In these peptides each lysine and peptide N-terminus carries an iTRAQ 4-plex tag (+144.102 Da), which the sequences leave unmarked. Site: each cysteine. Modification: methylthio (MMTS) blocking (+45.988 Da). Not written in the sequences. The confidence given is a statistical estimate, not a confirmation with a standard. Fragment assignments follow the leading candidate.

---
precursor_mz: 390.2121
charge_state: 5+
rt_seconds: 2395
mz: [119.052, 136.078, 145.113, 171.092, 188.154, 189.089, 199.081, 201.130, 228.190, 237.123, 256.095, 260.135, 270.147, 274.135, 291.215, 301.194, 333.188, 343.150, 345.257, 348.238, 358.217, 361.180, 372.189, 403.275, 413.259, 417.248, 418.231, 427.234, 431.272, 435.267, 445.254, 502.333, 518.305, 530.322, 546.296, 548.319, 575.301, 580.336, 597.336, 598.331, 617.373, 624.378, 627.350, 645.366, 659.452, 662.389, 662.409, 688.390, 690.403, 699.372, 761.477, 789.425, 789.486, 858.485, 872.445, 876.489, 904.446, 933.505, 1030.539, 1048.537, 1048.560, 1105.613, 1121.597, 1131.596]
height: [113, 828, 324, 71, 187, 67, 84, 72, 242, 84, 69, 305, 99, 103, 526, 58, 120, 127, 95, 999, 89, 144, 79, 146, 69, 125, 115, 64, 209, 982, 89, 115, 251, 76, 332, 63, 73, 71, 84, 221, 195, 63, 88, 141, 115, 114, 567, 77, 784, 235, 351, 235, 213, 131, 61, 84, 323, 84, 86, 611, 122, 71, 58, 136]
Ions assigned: y1 +K (291.215) | y2 +G (348.238) | y3 +S (435.267) | y4 +Y (598.331) | y5 +T (699.372) | b1 +D (260.135) | b2 +T (361.180) | b4 +GK (690.403) | b5 +V (789.486) | b6 +S (876.489) | b8 +GD (1048.560) | b9++ +T (575.301) | b6-H2O (858.485) | b8-H2O (1030.539) | b9-H2O (1131.596) | a2 (333.188) | a4 (662.409) | a5 (761.477) | internal TGK-H2O (413.259) | internal TGK (431.272) | imm Y (136.078)
Proposed peptides:
1. DTGKVSGDTVTYSGK | very high, 99%
PTMs: only the fixed ones; Elemental formula: C75[13C]9H139N20[15N]3O29; Theoretical neutral mass: 1946.0322 Da; Mass error: -4.1 ppm; Matched intensity: 56%; Bonds covered: 12 of 14; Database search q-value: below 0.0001; Protein match: Rusticyanin (rus, B7JAQ0); Taxon: Acidithiobacillus ferrooxidans; Measured neutral mass: 1946.024 Da; Order not fixed by the main ion series: G3-K4, G7-D8

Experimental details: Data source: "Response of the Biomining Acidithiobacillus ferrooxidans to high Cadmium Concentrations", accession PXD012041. The sample comes from Acidithiobacillus ferrooxidans ATCC 53993. For digestion, trypsin was used. The experiment used TripleTOF 5600 as its mass spectrometer.